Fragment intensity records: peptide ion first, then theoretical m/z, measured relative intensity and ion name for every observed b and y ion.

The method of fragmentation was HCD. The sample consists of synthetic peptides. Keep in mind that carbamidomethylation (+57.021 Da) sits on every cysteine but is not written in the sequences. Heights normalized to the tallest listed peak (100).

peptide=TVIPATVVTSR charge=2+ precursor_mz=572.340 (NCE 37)
Peak: 175.119, Intensity: 6 [y1]
Peak: 201.123, Intensity: 57 [b2]
Peak: 262.151, Intensity: 2 [y2]
Peak: 314.207, Intensity: 2 [b3]
Peak: 363.199, Intensity: 5 [y3]
Peak: 415.740, Intensity: 14 [y8^2+]
Peak: 462.267, Intensity: 13 [y4]
Peak: 561.336, Intensity: 9 [y5]
Peak: 662.383, Intensity: 25 [y6]
Peak: 733.420, Intensity: 21 [y7]
Peak: 830.473, Intensity: 100 [y8]
Peak: 943.557, Intensity: 11 [y9]

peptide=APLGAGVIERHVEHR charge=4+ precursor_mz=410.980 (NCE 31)
Peak: 169.097, Intensity: 15 [b2]
Peak: 175.119, Intensity: 37 [y1]
Peak: 270.648, Intensity: 4 [y4^2+]
Peak: 312.178, Intensity: 16 [y2]
Peak: 359.197, Intensity: 27 [y8^3+]
Peak: 392.220, Intensity: 4 [y9^3+]
Peak: 417.228, Intensity: 15 [y6^2+]
Peak: 434.906, Intensity: 8 [y11^3+]
Peak: 441.220, Intensity: 12 [y3]
Peak: 453.913, Intensity: 17 [y12^3+]
Peak: 481.749, Intensity: 28 [y7^2+]
Peak: 491.608, Intensity: 11 [y13^3+]
Peak: 538.291, Intensity: 76 [y8^2+]
Peak: 540.289, Intensity: 4 [y4]
Peak: 587.826, Intensity: 16 [y9^2+]
Peak: 616.336, Intensity: 56 [y10^2+]
Peak: 651.855, Intensity: 24 [y11^2+]
Peak: 677.348, Intensity: 4 [y5]
Peak: 680.366, Intensity: 100 [y12^2+]
Peak: 736.908, Intensity: 17 [y13^2+]

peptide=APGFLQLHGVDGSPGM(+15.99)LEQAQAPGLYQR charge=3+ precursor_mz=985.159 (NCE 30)
Peak: 175.119, Intensity: 10 [y1]
Peak: 226.119, Intensity: 4 [b3]
Peak: 367.203, Intensity: 3 [y6^2+]
Peak: 466.241, Intensity: 13 [y3]
Peak: 636.346, Intensity: 4 [y5]
Peak: 640.325, Intensity: 3 [b13^2+]
Peak: 717.362, Intensity: 12 [b15^2+]
Peak: 733.399, Intensity: 100 [y6]
Peak: 790.880, Intensity: 5 [b16^2+]
Peak: 804.436, Intensity: 42 [y7]
Peak: 837.917, Intensity: 9 [y15^2+]
Peak: 847.422, Intensity: 3 [b17^2+]
Peak: 864.473, Intensity: 10 [b8]
Peak: 921.494, Intensity: 3 [b9]
Peak: 932.495, Intensity: 33 [y8]
Peak: 967.457, Intensity: 3 [y18^2+]
Peak: 1003.532, Intensity: 33 [y9]
Peak: 1131.591, Intensity: 30 [y10]
Peak: 1135.589, Intensity: 9 [b11]
Peak: 1260.633, Intensity: 16 [y11]
Peak: 1279.643, Intensity: 23 [b13]
Peak: 1373.717, Intensity: 5 [y12]

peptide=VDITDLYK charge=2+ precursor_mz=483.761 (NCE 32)
Peak: 147.113, Intensity: 18 [y1]
Peak: 215.103, Intensity: 54 [b2]
Peak: 310.176, Intensity: 53 [y2]
Peak: 328.187, Intensity: 3 [b3]
Peak: 376.713, Intensity: 2 [y6^2+]
Peak: 423.260, Intensity: 32 [y3]
Peak: 538.287, Intensity: 25 [y4]
Peak: 544.261, Intensity: 1 [b5]
Peak: 639.335, Intensity: 74 [y5]
Peak: 752.419, Intensity: 87 [y6]
Peak: 867.446, Intensity: 100 [y7]

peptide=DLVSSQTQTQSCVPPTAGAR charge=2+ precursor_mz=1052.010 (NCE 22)
Peak: 175.119, Intensity: 2 [y1]
Peak: 229.118, Intensity: 2 [b2]
Peak: 303.178, Intensity: 7 [y3]
Peak: 328.187, Intensity: 2 [b3]
Peak: 374.215, Intensity: 5 [y4]
Peak: 572.315, Intensity: 4 [y6]
Peak: 630.309, Intensity: 2 [b6]
Peak: 669.368, Intensity: 100 [y7]
Peak: 731.357, Intensity: 3 [b7]
Peak: 768.436, Intensity: 5 [y8]
Peak: 801.389, Intensity: 2 [y15^2+]
Peak: 844.905, Intensity: 3 [y16^2+]
Peak: 859.416, Intensity: 4 [b8]
Peak: 888.421, Intensity: 8 [y17^2+]
Peak: 928.467, Intensity: 4 [y9]
Peak: 937.955, Intensity: 3 [y18^2+]
Peak: 960.463, Intensity: 4 [b9]
Peak: 1015.499, Intensity: 11 [y10]
Peak: 1088.522, Intensity: 6 [b10]
Peak: 1143.557, Intensity: 5 [y11]
Peak: 1175.554, Intensity: 3 [b11]
Peak: 1244.605, Intensity: 10 [y12]
Peak: 1335.584, Intensity: 3 [b12]
Peak: 1372.664, Intensity: 5 [y13]
Peak: 1434.653, Intensity: 30 [b13]
Peak: 1473.711, Intensity: 6 [y14]
Peak: 1531.706, Intensity: 1 [b14]
Peak: 1775.834, Intensity: 2 [y17]
Peak: 1800.843, Intensity: 2 [b17]

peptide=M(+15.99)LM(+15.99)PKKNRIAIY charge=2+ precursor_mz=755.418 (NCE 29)
Peak: 182.081, Intensity: 4 [y1]
Peak: 261.127, Intensity: 35 [b2]
Peak: 295.165, Intensity: 3 [y2]
Peak: 408.162, Intensity: 21 [b3]
Peak: 503.314, Intensity: 6 [y8^2+]
Peak: 516.278, Intensity: 4 [b8^2+]
Peak: 551.840, Intensity: 29 [y9^2+]
Peak: 572.820, Intensity: 4 [b9^2+]
Peak: 608.339, Intensity: 21 [b10^2+]
Peak: 625.358, Intensity: 32 [y10^2+]
Peak: 635.388, Intensity: 5 [y5]
Peak: 664.881, Intensity: 27 [b11^2+]
Peak: 681.900, Intensity: 7 [y11^2+]
Peak: 749.430, Intensity: 19 [y6]
Peak: 877.525, Intensity: 22 [y7]
Peak: 1005.620, Intensity: 7 [y8]
Peak: 1102.673, Intensity: 100 [y9]
Peak: 1249.708, Intensity: 7 [y10]

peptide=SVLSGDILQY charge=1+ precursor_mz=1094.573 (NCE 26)
Peak: 187.108, Intensity: 4 [b2]
Peak: 300.192, Intensity: 13 [b3]
Peak: 310.140, Intensity: 22 [y2]
Peak: 387.224, Intensity: 9 [b4]
Peak: 423.224, Intensity: 15 [y3]
Peak: 444.245, Intensity: 3 [b5]
Peak: 536.308, Intensity: 7 [y4]
Peak: 559.272, Intensity: 87 [b6]
Peak: 651.335, Intensity: 2 [y5]
Peak: 672.356, Intensity: 100 [b7]
Peak: 708.356, Intensity: 5 [y6]
Peak: 785.440, Intensity: 55 [b8]
Peak: 795.388, Intensity: 11 [y7]
Peak: 908.472, Intensity: 17 [y8]
Peak: 913.499, Intensity: 32 [b9]

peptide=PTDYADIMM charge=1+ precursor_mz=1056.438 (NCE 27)
Peak: 199.108, Intensity: 4 [b2]
Peak: 281.099, Intensity: 2 [y2]
Peak: 314.135, Intensity: 27 [b3]
Peak: 477.198, Intensity: 20 [b4]
Peak: 548.235, Intensity: 23 [b5]
Peak: 663.262, Intensity: 100 [b6]
Peak: 776.346, Intensity: 30 [b7]
Peak: 907.387, Intensity: 9 [b8]

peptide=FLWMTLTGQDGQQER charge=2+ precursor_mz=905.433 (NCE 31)
Peak: 175.119, Intensity: 11 [y1]
Peak: 261.160, Intensity: 24 [b2]
Peak: 304.162, Intensity: 6 [y2]
Peak: 432.220, Intensity: 9 [y3]
Peak: 447.239, Intensity: 36 [b3]
Peak: 509.731, Intensity: 3 [y9^2+]
Peak: 560.279, Intensity: 3 [y4]
Peak: 578.280, Intensity: 6 [b4]
Peak: 617.300, Intensity: 49 [y5]
Peak: 679.327, Intensity: 7 [b5]
Peak: 732.327, Intensity: 21 [y6]
Peak: 792.411, Intensity: 3 [b6]
Peak: 860.386, Intensity: 14 [y7]
Peak: 893.459, Intensity: 2 [b7]
Peak: 917.407, Intensity: 92 [y8]
Peak: 1018.455, Intensity: 100 [y9]
Peak: 1131.539, Intensity: 47 [y10]
Peak: 1232.587, Intensity: 67 [y11]
Peak: 1363.627, Intensity: 31 [y12]
Peak: 1549.706, Intensity: 6 [y13]

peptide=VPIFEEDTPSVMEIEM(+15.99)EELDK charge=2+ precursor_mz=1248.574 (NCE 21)
Peak: 715.366, Intensity: 25 [b6]
Peak: 830.393, Intensity: 50 [b7]
Peak: 931.441, Intensity: 75 [b8]
Peak: 1199.040, Intensity: 25 [y20^2+]
Peak: 1565.707, Intensity: 100 [y13]
Peak: 1666.755, Intensity: 25 [y14]

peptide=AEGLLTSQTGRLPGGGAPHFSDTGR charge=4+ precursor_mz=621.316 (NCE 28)
Peak: 175.119, Intensity: 1 [y1]
Peak: 201.087, Intensity: 31 [b2]
Peak: 258.108, Intensity: 34 [b3]
Peak: 333.188, Intensity: 13 [y3]
Peak: 371.193, Intensity: 13 [b4]
Peak: 410.191, Intensity: 3 [y7^2+]
Peak: 419.199, Intensity: 2 [y13^3+]
Peak: 458.717, Intensity: 27 [y8^2+]
Peak: 484.277, Intensity: 4 [b5]
Peak: 494.236, Intensity: 2 [y9^2+]
Peak: 527.934, Intensity: 2 [y16^3+]
Peak: 535.247, Intensity: 6 [y5]
Peak: 551.257, Intensity: 2 [y11^2+]
Peak: 557.796, Intensity: 2 [b11^2+]
Peak: 561.617, Intensity: 7 [y17^3+]
Peak: 579.768, Intensity: 2 [y12^2+]
Peak: 585.324, Intensity: 2 [b6]
Peak: 604.303, Intensity: 7 [y18^3+]
Peak: 628.294, Intensity: 19 [y13^2+]
Peak: 633.314, Intensity: 35 [y19^3+]
Peak: 666.996, Intensity: 100 [y20^3+]
Peak: 682.315, Intensity: 14 [y6]
Peak: 684.836, Intensity: 2 [y14^2+]
Peak: 704.691, Intensity: 95 [y21^3+]
Peak: 742.386, Intensity: 7 [y22^3+]
Peak: 761.393, Intensity: 61 [y23^3+]
Peak: 791.398, Intensity: 4 [y16^2+]
Peak: 804.407, Intensity: 1 [y24^3+]
Peak: 819.374, Intensity: 4 [y7]
Peak: 841.922, Intensity: 7 [y17^2+]
Peak: 905.951, Intensity: 4 [y18^2+]
Peak: 916.427, Intensity: 10 [y8]
Peak: 949.467, Intensity: 12 [y19^2+]
Peak: 999.991, Intensity: 10 [y20^2+]
Peak: 1056.533, Intensity: 2 [y21^2+]
Peak: 1255.581, Intensity: 1 [y13]

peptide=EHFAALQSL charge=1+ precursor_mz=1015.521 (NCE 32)
Peak: 267.109, Intensity: 92 [b2]
Peak: 414.177, Intensity: 85 [b3]
Peak: 485.214, Intensity: 59 [b4]
Peak: 556.251, Intensity: 100 [b5]
Peak: 669.336, Intensity: 70 [b6]
Peak: 797.394, Intensity: 21 [b7]

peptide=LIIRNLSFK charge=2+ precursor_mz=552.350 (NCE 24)
Peak: 147.113, Intensity: 72 [y1]
Peak: 227.175, Intensity: 28 [b2]
Peak: 294.181, Intensity: 33 [y2]
Peak: 381.213, Intensity: 11 [y3]
Peak: 439.266, Intensity: 17 [y7^2+]
Peak: 723.488, Intensity: 28 [b6]
Peak: 764.441, Intensity: 6 [y6]
Peak: 810.520, Intensity: 67 [b7]
Peak: 877.525, Intensity: 39 [y7]
Peak: 957.588, Intensity: 100 [b8]

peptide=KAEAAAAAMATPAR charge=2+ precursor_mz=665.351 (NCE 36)
Peak: 175.119, Intensity: 38 [y1]
Peak: 200.139, Intensity: 19 [b2]
Peak: 329.182, Intensity: 14 [b3]
Peak: 343.209, Intensity: 20 [y3]
Peak: 400.219, Intensity: 20 [b4]
Peak: 444.257, Intensity: 10 [y4]
Peak: 471.256, Intensity: 21 [b5]
Peak: 515.294, Intensity: 20 [y5]
Peak: 542.293, Intensity: 10 [b6]
Peak: 613.330, Intensity: 6 [b7]
Peak: 646.334, Intensity: 27 [y6]
Peak: 684.367, Intensity: 3 [b8]
Peak: 717.371, Intensity: 60 [y7]
Peak: 788.408, Intensity: 83 [y8]
Peak: 815.408, Intensity: 5 [b9]
Peak: 859.445, Intensity: 100 [y9]
Peak: 886.445, Intensity: 4 [b10]
Peak: 930.483, Intensity: 79 [y10]
Peak: 1001.520, Intensity: 68 [y11]
Peak: 1130.562, Intensity: 67 [y12]
Peak: 1201.599, Intensity: 69 [y13]